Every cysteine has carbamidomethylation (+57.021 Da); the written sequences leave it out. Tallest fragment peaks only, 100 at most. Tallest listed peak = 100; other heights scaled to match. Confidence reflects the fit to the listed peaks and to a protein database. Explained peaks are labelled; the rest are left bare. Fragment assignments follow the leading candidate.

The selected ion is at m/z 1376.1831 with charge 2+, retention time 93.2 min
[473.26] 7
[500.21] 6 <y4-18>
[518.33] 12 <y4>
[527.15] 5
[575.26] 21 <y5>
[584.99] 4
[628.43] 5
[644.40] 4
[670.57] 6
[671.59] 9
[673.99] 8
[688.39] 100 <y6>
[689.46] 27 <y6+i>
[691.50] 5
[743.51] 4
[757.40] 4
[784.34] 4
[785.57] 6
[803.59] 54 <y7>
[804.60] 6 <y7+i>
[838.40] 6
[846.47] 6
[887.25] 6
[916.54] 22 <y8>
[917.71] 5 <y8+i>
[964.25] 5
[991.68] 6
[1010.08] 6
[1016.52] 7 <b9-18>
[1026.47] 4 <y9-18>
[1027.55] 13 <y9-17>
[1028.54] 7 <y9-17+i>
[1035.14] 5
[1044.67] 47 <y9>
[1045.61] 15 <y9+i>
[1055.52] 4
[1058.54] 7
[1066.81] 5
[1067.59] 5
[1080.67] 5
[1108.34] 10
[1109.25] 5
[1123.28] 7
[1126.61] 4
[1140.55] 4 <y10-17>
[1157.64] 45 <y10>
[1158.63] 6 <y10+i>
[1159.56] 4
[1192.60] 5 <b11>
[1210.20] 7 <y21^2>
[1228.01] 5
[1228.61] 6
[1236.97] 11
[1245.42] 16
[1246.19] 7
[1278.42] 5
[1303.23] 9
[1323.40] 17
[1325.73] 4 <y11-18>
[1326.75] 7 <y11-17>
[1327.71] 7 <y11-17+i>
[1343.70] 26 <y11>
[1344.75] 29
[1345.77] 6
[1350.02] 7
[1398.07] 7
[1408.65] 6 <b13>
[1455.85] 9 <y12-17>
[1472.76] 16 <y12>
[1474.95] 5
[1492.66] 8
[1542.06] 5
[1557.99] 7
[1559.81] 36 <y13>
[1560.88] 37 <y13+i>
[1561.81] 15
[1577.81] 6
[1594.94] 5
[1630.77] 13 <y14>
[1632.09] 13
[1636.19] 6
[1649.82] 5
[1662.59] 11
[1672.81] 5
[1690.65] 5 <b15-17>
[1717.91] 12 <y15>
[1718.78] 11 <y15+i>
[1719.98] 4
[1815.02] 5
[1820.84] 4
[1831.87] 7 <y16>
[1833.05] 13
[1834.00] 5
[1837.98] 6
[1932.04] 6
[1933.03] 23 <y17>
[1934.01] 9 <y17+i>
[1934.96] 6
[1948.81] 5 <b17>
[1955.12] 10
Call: FNAWTAQTNSASEWLQIDLGSQKR 99%
Formula: C121H183N35O39; Monoisotopic mass: 2750.3412 Da; Precursor error: +3.8 ppm; Matched intensity: 59%; Bonds covered: 15 of 23; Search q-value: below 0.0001; Protein: Lactadherin (MFGE8, Q95114); Position in protein: 315-338; Species: Bos taurus; Precursor neutral mass: 2750.352 Da

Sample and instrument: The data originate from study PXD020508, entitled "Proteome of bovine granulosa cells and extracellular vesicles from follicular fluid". Taxon: Bos taurus. Sample conditions: material: follicular fluid extracellular vesicles; setting: small antral follicles 3-6 mm; extract: SDS-PAGE 10 bands, in-gel trypsin digest. Cleaved with trypsin. Acquired on LTQ Orbitrap Velos. The fragment scans are low resolution (about ±0.5 m/z).